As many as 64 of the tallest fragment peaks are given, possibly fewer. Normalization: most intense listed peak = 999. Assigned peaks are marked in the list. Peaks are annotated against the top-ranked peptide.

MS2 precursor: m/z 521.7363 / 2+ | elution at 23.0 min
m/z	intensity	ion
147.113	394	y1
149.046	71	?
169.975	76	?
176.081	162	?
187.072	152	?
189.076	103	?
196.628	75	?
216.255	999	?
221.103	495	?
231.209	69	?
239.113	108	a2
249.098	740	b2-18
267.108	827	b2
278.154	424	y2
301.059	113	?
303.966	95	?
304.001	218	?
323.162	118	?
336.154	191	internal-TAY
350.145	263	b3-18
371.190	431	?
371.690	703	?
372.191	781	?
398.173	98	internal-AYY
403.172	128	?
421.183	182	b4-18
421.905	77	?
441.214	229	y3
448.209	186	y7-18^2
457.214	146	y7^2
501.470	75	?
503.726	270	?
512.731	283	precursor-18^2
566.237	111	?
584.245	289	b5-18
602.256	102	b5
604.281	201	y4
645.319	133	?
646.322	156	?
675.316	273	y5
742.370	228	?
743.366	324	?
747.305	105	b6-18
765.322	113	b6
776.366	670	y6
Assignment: EHTAYYMK (0.99)
Modified residues: none
Elemental formula: C47H67N11O14S
Calculated mass: 1041.4590 Da
Mass error: -0.9 ppm
Matched intensity: 49%
Bonds covered: 7 of 7
From protein: Mitochondrial-processing peptidase subunit beta (uqcrc1, Q6PBH6)
Precursor neutral mass: 1041.458 Da
Order not fixed by the main ion series: none

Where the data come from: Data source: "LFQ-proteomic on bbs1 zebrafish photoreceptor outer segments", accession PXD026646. The sample was sourced from Danio rerio. Study of the role of Bbs1/BBSome in zebrafish photoreceptor outer segment protein composition. Outer segments were mechanically isolated and sucrose-gradient enriched from adult (5 month) zygotic bbs1 mutants and wild-type sibling controls (4 pooled samples each) and analysed by label-free quantitative proteomics. Outer segments isolated from dissected retinae, sucrose gradient enrichment, iST kit digestion (trypsin), iRT spike-in; nanoLC C18 (M-Class) on Q Exactive HF-X, DDA top20 HCD, label-free quantification. Recorded for this sample: material: photoreceptor outer segments (retina); genotype: bbs1 knockout; time: adult, 5 months; extract: sucrose gradient enriched outer segments. The protein sample was treated with trypsin for digestion. Fragmentation type: HCD.